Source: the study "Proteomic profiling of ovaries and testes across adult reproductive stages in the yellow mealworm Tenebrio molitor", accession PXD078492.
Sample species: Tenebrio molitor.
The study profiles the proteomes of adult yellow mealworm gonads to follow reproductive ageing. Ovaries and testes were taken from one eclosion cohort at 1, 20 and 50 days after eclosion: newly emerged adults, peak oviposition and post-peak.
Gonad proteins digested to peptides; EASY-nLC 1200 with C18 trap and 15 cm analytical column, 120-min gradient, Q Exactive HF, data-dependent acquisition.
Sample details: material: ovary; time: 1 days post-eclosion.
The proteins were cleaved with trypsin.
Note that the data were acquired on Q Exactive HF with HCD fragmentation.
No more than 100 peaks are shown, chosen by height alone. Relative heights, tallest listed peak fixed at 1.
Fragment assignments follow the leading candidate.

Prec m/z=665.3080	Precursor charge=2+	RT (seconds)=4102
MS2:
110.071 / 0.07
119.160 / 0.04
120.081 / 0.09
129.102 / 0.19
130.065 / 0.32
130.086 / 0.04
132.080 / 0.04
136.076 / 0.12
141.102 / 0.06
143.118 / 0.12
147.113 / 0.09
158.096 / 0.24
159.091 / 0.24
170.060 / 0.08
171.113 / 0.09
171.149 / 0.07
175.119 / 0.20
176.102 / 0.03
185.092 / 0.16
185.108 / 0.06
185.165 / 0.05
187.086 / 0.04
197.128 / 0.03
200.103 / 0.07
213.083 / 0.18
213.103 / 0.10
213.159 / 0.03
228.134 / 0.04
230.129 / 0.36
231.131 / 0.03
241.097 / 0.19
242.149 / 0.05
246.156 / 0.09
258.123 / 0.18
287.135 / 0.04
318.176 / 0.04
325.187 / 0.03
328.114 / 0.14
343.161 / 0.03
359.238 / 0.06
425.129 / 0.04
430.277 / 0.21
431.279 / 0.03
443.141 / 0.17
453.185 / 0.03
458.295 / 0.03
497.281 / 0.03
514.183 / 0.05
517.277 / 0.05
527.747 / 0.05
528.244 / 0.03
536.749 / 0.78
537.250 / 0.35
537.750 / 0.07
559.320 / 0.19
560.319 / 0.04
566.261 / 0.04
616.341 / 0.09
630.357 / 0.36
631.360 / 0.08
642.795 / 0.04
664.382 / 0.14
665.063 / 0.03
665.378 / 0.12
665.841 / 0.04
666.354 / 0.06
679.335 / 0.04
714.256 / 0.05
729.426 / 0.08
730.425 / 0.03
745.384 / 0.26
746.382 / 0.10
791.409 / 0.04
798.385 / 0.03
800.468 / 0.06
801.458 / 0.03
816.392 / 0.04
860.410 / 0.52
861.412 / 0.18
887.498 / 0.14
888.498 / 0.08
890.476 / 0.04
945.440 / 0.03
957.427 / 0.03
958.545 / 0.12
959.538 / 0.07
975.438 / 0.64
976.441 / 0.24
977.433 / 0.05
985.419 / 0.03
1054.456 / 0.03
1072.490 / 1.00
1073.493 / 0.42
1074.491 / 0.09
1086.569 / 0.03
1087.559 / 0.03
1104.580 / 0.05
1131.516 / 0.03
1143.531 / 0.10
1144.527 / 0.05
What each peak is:
175.119	y1 +R
246.156	y2 +A
359.238	y3 +L
430.277	y4 +A
559.320	y5 +E
630.357	y6 +A
745.384	y7 +D
860.410	y8 +D
975.438	y9 +D
1072.490	y10 +P
536.749	y10²⁺
1143.531	y11 +A
258.123	b2 +WA
957.427	y9-H2O
527.747	y10-H2O²⁺
230.129	a2
328.114	PDD internal
443.141	PDDD internal
159.091	Imm-W
231.131	a2 iso1
431.279	y4 iso1
528.244	y10-H2O²⁺ iso1
537.250	y10²⁺ iso1
537.750	y10²⁺ iso2
560.319	y5 iso1
631.360	y6 iso1
746.382	y7 iso1
861.412	y8 iso1
976.441	y9 iso1
1073.493	y10 iso1
1074.491	y10 iso2
1144.527	y11 iso1
Proposed peptide: WAPDDDAEALAR
Probability correct: 50%
Not ruled out: WAPDDDAEAIAR, probability 50%